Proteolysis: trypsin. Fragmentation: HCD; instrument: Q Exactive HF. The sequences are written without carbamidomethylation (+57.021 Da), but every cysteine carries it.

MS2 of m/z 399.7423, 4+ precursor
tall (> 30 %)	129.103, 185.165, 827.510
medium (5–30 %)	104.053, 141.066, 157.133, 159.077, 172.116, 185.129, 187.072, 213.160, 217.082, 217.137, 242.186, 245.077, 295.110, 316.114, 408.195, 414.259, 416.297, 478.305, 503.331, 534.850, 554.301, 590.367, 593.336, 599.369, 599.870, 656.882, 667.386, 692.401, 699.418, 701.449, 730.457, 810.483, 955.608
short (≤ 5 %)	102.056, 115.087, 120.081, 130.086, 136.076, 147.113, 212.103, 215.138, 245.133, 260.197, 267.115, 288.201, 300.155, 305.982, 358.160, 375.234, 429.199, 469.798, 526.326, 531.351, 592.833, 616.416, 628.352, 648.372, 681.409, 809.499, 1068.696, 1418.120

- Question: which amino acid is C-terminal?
  K (lysine).

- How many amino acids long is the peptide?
  Its length is 14 residues.

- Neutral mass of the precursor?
  It comes to 1594.940 Da, via (m/z − 1.00728) × 4.

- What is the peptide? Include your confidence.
  VLADELKPNLSLRK, near certain, 99%

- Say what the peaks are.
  [(827.510, "y7+"), (129.103, "y1-H2O+"), (185.165, "a2+"), (656.882, "y11++"), (157.133, "int. LA-CO"), (245.077, "int. DE"), (187.072, "int. AD"), (503.331, "y4+"), (414.259, "y7++"), (478.305, "y8++"), (316.114, "int. ADE"), (242.186, "int. LK"), (692.401, "y12++"), (159.077, "int. AD-CO"), (590.367, "y10-H2O++"), (810.483, "y7-NH3+"), (185.129, "int. LA"), (213.160, "b2+"), (599.870, "y10++ 13C"), (955.608, "y8+"), (416.297, "y3+"), (599.369, "y10++"), (217.082, "int. DE-CO"), (534.850, "y9++"), (730.457, "y6+"), (616.416, "y5+"), (358.160, "int. DEL"), (147.113, "y1+"), (429.199, "int. LADE"), (130.086, "y1-NH3+"), (809.499, "y7-H2O+"), (469.798, "y8-NH3++"), (648.372, "y11-NH3++"), (681.409, "int. PNLSLR"), (212.103, "int. PN"), (1068.696, "y9+"), (102.056, "imm. E"), (300.155, "int. LAD")]